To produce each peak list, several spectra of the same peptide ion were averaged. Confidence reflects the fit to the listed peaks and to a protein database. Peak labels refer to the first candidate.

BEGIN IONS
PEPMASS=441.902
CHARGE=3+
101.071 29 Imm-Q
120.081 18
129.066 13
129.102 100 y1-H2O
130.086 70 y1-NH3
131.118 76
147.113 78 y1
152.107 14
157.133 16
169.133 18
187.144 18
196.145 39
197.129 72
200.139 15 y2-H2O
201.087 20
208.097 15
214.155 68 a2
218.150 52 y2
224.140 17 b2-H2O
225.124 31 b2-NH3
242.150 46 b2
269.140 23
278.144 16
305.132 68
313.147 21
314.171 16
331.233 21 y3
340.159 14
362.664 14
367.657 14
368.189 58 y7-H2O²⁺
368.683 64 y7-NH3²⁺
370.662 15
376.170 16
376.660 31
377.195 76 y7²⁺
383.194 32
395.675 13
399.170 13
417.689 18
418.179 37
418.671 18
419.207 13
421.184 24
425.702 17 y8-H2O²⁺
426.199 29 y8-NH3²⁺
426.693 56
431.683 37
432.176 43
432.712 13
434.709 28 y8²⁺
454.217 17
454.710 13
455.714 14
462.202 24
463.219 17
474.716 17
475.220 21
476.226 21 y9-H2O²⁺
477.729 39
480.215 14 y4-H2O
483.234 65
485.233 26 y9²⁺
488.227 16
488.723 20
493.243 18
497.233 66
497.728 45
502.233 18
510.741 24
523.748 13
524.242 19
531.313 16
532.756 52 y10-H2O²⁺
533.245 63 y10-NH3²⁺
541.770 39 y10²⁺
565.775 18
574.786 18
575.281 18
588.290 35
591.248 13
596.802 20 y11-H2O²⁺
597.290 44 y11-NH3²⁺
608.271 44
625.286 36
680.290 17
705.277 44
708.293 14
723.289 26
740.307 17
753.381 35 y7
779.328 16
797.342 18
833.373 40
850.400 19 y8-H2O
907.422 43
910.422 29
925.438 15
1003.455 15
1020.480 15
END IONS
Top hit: IQLTDAIAELAK + a potassium ion in place of a proton (+37.956 Da) (site open) 99%
Protein match: UTP--glucose-1-phosphate uridylyltransferase (galF, P0AAB6) | Species: Escherichia coli

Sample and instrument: Sample origin: Escherichia coli. Fragmentation | HCD.